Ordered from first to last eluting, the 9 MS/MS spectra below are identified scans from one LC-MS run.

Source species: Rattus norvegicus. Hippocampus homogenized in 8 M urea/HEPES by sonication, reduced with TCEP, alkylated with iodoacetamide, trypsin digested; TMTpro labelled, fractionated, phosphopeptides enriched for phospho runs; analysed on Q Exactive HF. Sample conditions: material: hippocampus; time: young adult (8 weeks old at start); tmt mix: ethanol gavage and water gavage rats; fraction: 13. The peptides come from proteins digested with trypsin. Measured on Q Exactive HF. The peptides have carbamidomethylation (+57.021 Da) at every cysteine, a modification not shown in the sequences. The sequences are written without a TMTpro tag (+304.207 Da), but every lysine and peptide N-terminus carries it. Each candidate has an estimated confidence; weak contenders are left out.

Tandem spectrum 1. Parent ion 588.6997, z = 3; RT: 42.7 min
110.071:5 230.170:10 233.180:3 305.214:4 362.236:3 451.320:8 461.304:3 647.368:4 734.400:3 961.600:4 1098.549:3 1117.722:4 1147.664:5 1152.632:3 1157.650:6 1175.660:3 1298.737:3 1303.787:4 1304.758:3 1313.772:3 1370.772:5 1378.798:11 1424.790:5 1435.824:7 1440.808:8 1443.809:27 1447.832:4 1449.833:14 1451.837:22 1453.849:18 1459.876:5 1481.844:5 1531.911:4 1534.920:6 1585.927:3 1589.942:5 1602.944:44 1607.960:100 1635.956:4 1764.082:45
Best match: GVGESFKK 90%
Monoisotopic mass: 1763.0763 Da
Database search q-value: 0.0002
What each peak is: {"305.214": "intact tag", "362.236": "b1", "451.320": "y1", "461.304": "b2", "647.368": "b4", "734.400": "b5", "1117.722": "y4", "1303.787": "y6", "1313.772": "b7", "1764.082": "prec"}

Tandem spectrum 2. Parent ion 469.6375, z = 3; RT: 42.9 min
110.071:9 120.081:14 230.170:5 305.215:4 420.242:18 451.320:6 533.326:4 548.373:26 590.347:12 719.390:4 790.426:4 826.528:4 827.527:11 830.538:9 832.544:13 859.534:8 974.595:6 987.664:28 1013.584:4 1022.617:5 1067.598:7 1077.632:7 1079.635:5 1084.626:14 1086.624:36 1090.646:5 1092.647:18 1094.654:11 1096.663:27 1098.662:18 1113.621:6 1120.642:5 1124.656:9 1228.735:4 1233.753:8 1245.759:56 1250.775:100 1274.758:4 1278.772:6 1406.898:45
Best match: DLGLRPK 99%
Monoisotopic mass: 1405.8902 Da
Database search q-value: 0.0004
What each peak is: {"305.215": "intact tag", "420.242": "b1", "451.320": "y1", "533.326": "b2", "548.373": "y2", "590.347": "b3", "859.534": "b5", "987.664": "y6", "1406.898": "prec"}

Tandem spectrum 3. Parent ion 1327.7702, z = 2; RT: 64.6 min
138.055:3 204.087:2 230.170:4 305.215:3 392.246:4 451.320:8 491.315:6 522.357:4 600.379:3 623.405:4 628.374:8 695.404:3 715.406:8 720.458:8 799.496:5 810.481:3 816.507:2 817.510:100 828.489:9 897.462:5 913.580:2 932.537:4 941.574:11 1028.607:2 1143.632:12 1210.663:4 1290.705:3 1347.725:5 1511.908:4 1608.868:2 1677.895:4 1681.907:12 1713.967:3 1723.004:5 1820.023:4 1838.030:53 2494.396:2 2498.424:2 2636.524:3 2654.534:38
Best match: SVHSLISDFKDPPTAK 99%
Monoisotopic mass: 2653.5261 Da
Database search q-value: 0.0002
What each peak is: {"305.215": "intact tag", "392.246": "b1", "451.320": "y1", "491.315": "b2", "522.357": "y2", "600.379": "a3", "623.405": "y3", "628.374": "b3", "695.404": "int DFK", "715.406": "b4", "720.458": "y4", "799.496": "y5-H2O", "810.481": "b5-H2O", "817.510": "y5", "828.489": "b5", "913.580": "a6", "932.537": "y6", "941.574": "b6", "1028.607": "b7", "1143.632": "b8", "1290.705": "b9", "1511.908": "y8", "1713.967": "y10", "1723.004": "b10", "1820.023": "b11-H2O", "1838.030": "b11", "2654.534": "prec"}

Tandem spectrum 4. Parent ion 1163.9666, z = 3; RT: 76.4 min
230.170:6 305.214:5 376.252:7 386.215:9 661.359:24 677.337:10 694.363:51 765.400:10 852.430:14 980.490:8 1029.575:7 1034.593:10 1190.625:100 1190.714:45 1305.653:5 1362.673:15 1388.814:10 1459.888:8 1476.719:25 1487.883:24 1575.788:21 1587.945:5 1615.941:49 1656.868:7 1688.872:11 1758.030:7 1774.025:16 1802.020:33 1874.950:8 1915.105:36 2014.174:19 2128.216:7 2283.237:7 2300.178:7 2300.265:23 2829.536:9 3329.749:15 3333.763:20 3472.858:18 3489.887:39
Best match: ANGNPKPTVQWLVNGDPLQSAPPNPNR 99%
Monoisotopic mass: 3488.8774 Da
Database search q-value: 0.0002
What each peak is: {"305.214": "intact tag", "376.252": "b1", "386.215": "y3", "661.359": "b4", "677.337": "y6-NH3", "694.363": "y6", "765.400": "y7", "852.430": "y8", "980.490": "y9", "1190.625": "y11", "1190.714": "b6", "1305.653": "y12", "1362.673": "y13", "1388.814": "b8", "1459.888": "a9", "1476.719": "y14", "1487.883": "b9", "1575.788": "y15", "1587.945": "a10", "1615.941": "b10", "1688.872": "y16", "1774.025": "a11", "1802.020": "b11", "1874.950": "y17", "1915.105": "b12", "2014.174": "b13", "2128.216": "b14", "2283.237": "b16-NH3", "2300.178": "y21", "2300.265": "b16", "2829.536": "y23", "3489.887": "prec"}

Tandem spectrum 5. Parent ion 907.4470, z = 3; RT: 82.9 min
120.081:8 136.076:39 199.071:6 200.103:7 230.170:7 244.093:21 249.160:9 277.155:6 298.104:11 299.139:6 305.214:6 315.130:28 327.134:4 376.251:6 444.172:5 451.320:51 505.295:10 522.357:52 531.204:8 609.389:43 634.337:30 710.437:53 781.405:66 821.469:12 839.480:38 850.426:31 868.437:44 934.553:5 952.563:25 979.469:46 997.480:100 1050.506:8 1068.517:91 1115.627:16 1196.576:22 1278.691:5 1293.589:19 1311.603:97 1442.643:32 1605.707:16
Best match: AEEFSEAQDMYYLETSAK 99%
Monoisotopic mass: 2719.3184 Da
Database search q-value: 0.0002
What each peak is: {"120.081": "immonium F", "136.076": "immonium Y", "200.103": "int AQ", "244.093": "int QD", "249.160": "int YL-CO", "277.155": "int YL", "299.139": "int YY-CO", "305.214": "intact tag", "315.130": "int AQD", "327.134": "int YY", "376.251": "b1", "444.172": "int EAQD", "451.320": "y1", "505.295": "b2", "522.357": "y2", "609.389": "y3", "634.337": "b3", "710.437": "y4", "781.405": "b4", "821.469": "y5-H2O", "839.480": "y5", "850.426": "b5-H2O", "868.437": "b5", "934.553": "y6-H2O", "952.563": "y6", "979.469": "b6-H2O", "997.480": "b6", "1050.506": "b7-H2O", "1068.517": "b7", "1115.627": "y7", "1196.576": "b8", "1278.691": "y8", "1293.589": "b9-H2O", "1311.603": "b9", "1442.643": "b10", "1605.707": "b11"}

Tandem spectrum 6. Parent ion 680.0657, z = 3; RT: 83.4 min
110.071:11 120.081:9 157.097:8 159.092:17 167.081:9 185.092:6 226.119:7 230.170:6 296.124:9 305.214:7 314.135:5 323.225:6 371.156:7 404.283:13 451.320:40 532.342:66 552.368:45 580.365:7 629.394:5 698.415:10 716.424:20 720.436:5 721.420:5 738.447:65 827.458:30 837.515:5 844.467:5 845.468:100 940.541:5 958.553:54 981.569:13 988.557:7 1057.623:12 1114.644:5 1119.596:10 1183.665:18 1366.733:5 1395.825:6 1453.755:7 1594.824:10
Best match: VQPSELVGSVWTK 99%
Monoisotopic mass: 2037.1756 Da
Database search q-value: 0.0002
What each peak is: {"157.097": "int VG", "159.092": "immonium W", "167.081": "int PS-H2O", "185.092": "int PS", "226.119": "int QP", "296.124": "int PSE-H2O", "305.214": "intact tag", "314.135": "int PSE", "404.283": "b1", "451.320": "y1", "532.342": "b2", "552.368": "y2", "629.394": "b3", "698.415": "b4-H2O", "716.424": "b4", "720.436": "y3-H2O", "721.420": "y3-NH3", "738.447": "y3", "827.458": "b5-H2O", "837.515": "y4", "845.468": "b5", "940.541": "b6-H2O", "958.553": "b6", "981.569": "y6", "1057.623": "b7", "1114.644": "b8", "1183.665": "b9-H2O"}

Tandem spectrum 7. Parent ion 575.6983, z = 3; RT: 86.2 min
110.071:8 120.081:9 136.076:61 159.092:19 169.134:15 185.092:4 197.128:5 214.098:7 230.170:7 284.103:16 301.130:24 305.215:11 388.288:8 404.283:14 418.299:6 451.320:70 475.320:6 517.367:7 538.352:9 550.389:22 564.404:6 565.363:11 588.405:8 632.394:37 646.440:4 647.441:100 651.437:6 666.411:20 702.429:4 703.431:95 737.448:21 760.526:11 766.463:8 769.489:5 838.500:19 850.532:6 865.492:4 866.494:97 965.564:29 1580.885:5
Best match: VIDAYVLPVK 99%
Monoisotopic mass: 1724.0733 Da
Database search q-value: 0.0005
What each peak is: {"136.076": "immonium Y", "169.134": "int PV-CO", "197.128": "int PV", "305.215": "intact tag", "404.283": "b1", "451.320": "y1", "517.367": "b2", "550.389": "y2", "632.394": "b3", "647.441": "y3", "703.431": "b4", "760.526": "y4", "838.500": "a5", "866.494": "b5", "965.564": "b6"}

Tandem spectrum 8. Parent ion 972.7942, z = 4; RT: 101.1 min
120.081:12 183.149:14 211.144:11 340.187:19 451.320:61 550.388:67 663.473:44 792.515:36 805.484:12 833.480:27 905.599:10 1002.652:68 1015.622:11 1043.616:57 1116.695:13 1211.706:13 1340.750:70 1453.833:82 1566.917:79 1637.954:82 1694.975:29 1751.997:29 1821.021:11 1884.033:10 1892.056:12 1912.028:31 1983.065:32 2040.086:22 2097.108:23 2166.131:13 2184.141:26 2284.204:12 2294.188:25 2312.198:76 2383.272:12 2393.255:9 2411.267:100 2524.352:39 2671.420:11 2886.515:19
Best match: RDGSIPLPAEILAGGCAGGSQVIFTNPLEIVK 99%
Monoisotopic mass: 3887.1476 Da
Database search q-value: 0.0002
What each peak is: {"120.081": "immonium F", "183.149": "int IP-CO", "211.144": "int IP", "340.187": "int PLE", "451.320": "y1", "550.388": "y2", "663.473": "y3", "792.515": "y4", "805.484": "a5", "833.480": "b5", "905.599": "y5", "1002.652": "y6", "1015.622": "a7", "1043.616": "b7", "1116.695": "y7", "1211.706": "b9", "1340.750": "b10", "1453.833": "b11", "1566.917": "b12", "1637.954": "b13", "1694.975": "b14", "1751.997": "b15", "1884.033": "a16", "1912.028": "b16", "1983.065": "b17", "2040.086": "b18", "2097.108": "b19", "2166.131": "b20-H2O", "2184.141": "b20", "2284.204": "a21", "2294.188": "b21-H2O", "2312.198": "b21", "2383.272": "a22", "2393.255": "b22-H2O", "2411.267": "b22", "2524.352": "b23", "2671.420": "b24", "2886.515": "b26"}

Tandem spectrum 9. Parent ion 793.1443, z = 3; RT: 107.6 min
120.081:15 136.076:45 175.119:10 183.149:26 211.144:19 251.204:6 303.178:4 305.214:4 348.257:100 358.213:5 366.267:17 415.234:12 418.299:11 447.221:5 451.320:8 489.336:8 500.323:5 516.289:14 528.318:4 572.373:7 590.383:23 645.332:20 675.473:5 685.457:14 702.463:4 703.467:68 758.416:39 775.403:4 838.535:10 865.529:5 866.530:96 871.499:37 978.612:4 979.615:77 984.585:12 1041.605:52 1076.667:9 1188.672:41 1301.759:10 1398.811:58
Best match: IATLYLPLFGLLIENVQR 99%
Monoisotopic mass: 2376.4105 Da
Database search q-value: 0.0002
What each peak is: {"120.081": "immonium F", "136.076": "immonium Y", "175.119": "y1", "183.149": "int LP-CO", "211.144": "int LP", "303.178": "y2", "305.214": "intact tag", "358.213": "int PLF", "415.234": "int PLFG", "418.299": "b1", "489.336": "b2", "516.289": "y4", "528.318": "int PLFGL", "572.373": "b3-H2O", "590.383": "b3", "645.332": "y5", "675.473": "a4", "685.457": "b4-H2O", "703.467": "b4", "758.416": "y6", "838.535": "a5", "866.530": "b5", "871.499": "y7", "979.615": "b6", "984.585": "y8", "1041.605": "y9", "1076.667": "b7", "1188.672": "y10", "1301.759": "y11", "1398.811": "y12"}